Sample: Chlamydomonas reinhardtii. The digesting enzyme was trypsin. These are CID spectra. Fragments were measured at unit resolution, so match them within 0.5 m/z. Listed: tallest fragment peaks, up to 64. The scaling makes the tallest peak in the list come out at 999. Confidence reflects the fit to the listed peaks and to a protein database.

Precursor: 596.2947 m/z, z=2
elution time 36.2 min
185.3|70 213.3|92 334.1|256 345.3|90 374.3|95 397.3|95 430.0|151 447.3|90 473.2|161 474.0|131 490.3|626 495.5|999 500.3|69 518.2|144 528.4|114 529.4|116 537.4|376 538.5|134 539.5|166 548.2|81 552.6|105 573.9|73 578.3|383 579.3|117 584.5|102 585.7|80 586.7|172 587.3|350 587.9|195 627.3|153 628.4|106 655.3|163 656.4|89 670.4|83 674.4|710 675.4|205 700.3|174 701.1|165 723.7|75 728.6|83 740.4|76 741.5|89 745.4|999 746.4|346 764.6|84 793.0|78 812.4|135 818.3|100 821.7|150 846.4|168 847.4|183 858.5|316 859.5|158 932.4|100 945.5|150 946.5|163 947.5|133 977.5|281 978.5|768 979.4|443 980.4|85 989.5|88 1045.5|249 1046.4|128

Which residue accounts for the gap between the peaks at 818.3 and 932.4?
Spacing 114.1 -> asparagine (N), residue mass 114.0.

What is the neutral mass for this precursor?
(m/z − 1.00728) × 2 = 1190.575 Da.

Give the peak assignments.
374.3 y3, 537.4 y4, 674.4 y5, 745.4 y6, 858.5 y7, 430.0 y7++, 989.5 y8, 495.5 y8++, 334.1 b3, 447.3 b4, 518.2 b5, 655.3 b6, 818.3 b7, 932.4 b8, 1045.5 b9, 500.3 b5-H2O, 627.3 a6, 587.3 prec-H2O++, 538.5 y4 isotope, 656.4 b6 isotope, 675.4 y5 isotope, 746.4 y6 isotope, 859.5 y7 isotope, 1046.4 b9 isotope

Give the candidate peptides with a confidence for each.
SDMLAHYNLK (confidence 99%)

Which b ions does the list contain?
b3, b4, b5, b6, b7, b8 and b9.

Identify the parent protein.
Chloroplast ribonuclease (RNB2, A3RLY2), residues 916 to 925; it is shared, with other genes numbering 1.

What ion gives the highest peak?
m/z 495.5 is labelled y8++, which refers to the last 8 residues (MLAHYNLK), charge 2+.

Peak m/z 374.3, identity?
m/z 374.3 is identified as y3, representing the last 3 residues (NLK), charge 1+.